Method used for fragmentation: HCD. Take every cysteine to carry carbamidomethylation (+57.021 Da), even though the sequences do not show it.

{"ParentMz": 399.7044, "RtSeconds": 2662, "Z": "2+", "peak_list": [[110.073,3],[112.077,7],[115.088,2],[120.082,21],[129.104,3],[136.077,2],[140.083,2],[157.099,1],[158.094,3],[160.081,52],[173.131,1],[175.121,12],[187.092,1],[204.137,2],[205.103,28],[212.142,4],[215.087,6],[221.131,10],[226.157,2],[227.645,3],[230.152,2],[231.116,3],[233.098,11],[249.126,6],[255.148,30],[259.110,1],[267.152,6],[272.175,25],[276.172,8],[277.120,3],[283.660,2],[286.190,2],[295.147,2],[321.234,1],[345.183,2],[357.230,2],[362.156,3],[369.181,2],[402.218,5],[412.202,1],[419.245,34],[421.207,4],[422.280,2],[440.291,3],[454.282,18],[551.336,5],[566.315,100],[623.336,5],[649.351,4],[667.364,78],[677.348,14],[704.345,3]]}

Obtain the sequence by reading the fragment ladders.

Precursor (2+) at m/z 399.7044: neutral mass 797.394 Da.

y ions read from the C-terminal end; the starting point is water plus a proton (19.018):
y1 175.121: +156.103 = R
y2 272.175: +97.054 = P
y3 419.245: +147.070 = F
y4 566.315: +147.070 = F
y5 667.364: +101.049 = T
What remains between the final y ion and the whole peptide (MH+)? 131.04 = M

The matching sequence is MTFFPR, which has a calculated mass of 797.389 Da.

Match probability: 0.99
Fragment annotation: 566.315 [y4]; 667.364 [y5]; 419.245 [y3]; 255.148 [y2-NH3]; 205.103 [a2]; 272.175 [y2]; 120.082 [imm F]; 175.121 [y1]; 233.098 [b2]; 221.131 [int. TF-CO]; 215.087 [b2-H2O]; 267.152 [int. FF-CO]; 249.126 [int. TF]; 402.218 [y3-NH3]; 649.351 [y5-H2O]; 231.116 [int. TF-H2O]; 362.156 [b3-H2O]; 158.094 [y1-NH3]; 283.660 [y4^2]; 295.147 [int. FF]